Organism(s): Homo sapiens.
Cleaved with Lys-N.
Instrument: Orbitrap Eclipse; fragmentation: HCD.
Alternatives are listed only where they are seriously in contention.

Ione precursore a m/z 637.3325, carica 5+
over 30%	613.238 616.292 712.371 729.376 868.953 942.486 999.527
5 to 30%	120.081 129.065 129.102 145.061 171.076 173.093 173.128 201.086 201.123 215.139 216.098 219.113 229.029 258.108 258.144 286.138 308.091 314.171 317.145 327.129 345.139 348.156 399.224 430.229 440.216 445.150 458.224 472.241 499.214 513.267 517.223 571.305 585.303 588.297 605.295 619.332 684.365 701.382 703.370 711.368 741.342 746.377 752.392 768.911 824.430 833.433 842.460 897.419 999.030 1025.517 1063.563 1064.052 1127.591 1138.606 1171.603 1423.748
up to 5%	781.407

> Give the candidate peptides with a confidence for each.
* KESGDVLLSGAEIFAELGEVIKGVKPAHC(cam)E: 0.99

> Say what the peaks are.
308.091	y2
445.150	y3
613.238	y5
741.342	y6
897.419	y8
1025.517	y9
513.267	y9^2
1138.606	y10
619.332	y11^2
1423.748	y13
712.371	y13^2
768.911	y14^2
833.433	y15^2
868.953	y16^2
942.486	y17^2
999.030	y18^2
1063.563	y19^2
1127.591	y21^2
258.144	b2
173.093	b3^2
517.223	b5
616.292	b6
729.376	b7
842.460	b8
440.216	y8-H2O^2
703.370	y13-H2O^2
824.430	y15-H2O^2
499.214	b5-H2O
711.368	b7-H2O
588.297	a6
701.382	a7
129.065	int(GA)
145.061	int(SG)
173.128	int(LS-CO)
201.086	int(AE)
201.123	int(LS)
216.098	int(SGA)
219.113	int(FA)
258.108	int(GAE)
286.138	int(GEV)
314.171	int(AEI)
345.139	int(SGAE)
348.156	int(FAE)
399.224	int(LGEV)
120.081	immonium F
999.527	y18^2 13C

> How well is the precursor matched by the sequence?
The m/z calculates to 637.3339, so the error is -2.1 ppm.